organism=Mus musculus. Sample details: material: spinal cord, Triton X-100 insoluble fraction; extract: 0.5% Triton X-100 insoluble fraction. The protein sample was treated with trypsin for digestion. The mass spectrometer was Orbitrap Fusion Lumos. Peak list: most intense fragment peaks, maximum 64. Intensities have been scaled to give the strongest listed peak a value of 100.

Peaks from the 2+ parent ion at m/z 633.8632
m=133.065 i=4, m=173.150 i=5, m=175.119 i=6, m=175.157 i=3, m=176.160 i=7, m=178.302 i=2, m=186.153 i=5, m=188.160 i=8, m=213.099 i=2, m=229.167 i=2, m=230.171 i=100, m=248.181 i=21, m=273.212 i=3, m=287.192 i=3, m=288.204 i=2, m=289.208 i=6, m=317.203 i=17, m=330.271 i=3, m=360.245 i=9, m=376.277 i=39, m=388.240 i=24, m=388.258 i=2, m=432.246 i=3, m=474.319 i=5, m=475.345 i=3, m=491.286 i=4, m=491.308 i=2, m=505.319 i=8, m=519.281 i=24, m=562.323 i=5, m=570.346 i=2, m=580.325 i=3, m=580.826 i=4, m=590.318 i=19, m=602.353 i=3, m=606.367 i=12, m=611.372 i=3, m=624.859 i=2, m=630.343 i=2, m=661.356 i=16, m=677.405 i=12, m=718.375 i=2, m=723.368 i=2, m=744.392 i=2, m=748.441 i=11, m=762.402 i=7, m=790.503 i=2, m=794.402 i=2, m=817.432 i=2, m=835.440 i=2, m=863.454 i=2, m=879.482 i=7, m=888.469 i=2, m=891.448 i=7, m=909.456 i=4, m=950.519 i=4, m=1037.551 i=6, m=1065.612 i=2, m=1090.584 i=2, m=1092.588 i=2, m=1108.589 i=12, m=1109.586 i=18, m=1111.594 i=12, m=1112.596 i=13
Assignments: 376.277: y1; 505.319: y2; 606.367: y3; 677.405: y4; 748.441: y5; 879.482: y6; 950.519: y7; 317.203: b1; 388.240: b2; 519.281: b3; 590.318: b4; 661.356: b5; 762.402: b6; 891.448: b7; 744.392: b6-18; 289.208: a1; 360.245: a2; 491.286: a3; 562.323: a4; 863.454: a7; 624.859: p-18^2; 230.171: intact tag
Peptide matches:
  [+229.1629]-SAMAATEK[+229.1629] (firm, 99%)
Mass error: +5.0 ppm | Explained intensity: 64% | Bond coverage: 7 of 7 | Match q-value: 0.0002 | Source protein: NADH dehydrogenase [ubiquinone] 1 alpha subcomplex subunit 7 (Ndufa7, Q9Z1P6) | Protein positions: 85-92 | Observed mass: 1265.712 Da | Cleavage: one end was not made by the enzyme | Stretches of unproven order: none